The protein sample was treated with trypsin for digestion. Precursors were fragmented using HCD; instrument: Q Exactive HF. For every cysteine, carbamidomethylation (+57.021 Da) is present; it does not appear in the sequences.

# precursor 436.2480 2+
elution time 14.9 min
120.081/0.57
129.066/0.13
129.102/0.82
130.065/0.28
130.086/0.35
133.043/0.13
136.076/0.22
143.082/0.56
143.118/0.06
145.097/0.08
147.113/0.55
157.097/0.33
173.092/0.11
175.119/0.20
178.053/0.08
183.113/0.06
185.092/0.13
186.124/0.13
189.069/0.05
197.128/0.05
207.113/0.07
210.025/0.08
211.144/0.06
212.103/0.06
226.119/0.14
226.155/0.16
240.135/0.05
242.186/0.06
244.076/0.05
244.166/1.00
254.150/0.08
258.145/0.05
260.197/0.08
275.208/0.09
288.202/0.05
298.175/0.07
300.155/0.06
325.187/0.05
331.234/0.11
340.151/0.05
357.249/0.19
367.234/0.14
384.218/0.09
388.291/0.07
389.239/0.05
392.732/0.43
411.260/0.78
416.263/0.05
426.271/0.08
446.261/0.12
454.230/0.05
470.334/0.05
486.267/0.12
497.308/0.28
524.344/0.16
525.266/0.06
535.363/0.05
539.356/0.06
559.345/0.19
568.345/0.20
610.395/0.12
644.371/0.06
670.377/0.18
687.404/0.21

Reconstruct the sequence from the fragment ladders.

Precursor neutral mass is 870.481 Da (m/z 436.2480, charge state 2+).

The y series goes from the C-terminus, and its starting value is water plus a proton (19.018):
y1 147.113: +128.095 = K
y2 260.197: +113.084 = L/I
y3 331.234: +71.037 = A
y4 446.261: +115.027 = D
y5 559.345: +113.084 = L/I
y6 687.404: +128.059 = Q
Last y ion to MH+: 184.08 = a gap (could be P + S, in either order)

So far the sequence reads [gap 184.08]QLDALK, with masses in place of the unread parts. Any L could be I.

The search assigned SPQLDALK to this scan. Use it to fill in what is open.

184.08 Da is SP, whose residues add up to 184.085.
Whole peptide: calculated 870.481 Da, measured 870.481.

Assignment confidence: firm
Fragment ions: y1-H2O (129.10), y1-NH3 (130.09), y1 (147.11), a2 (157.10), b2 (185.09), y2-H2O (242.19), y2 (260.20), int LDA (300.16), y3 (331.23), y7-NH3(2+) (384.22), y7(2+) (392.73), y4 (446.26), int PQLD (454.23), int PQLDA (525.27), y5 (559.35), y6-NH3 (670.38), y6 (687.40)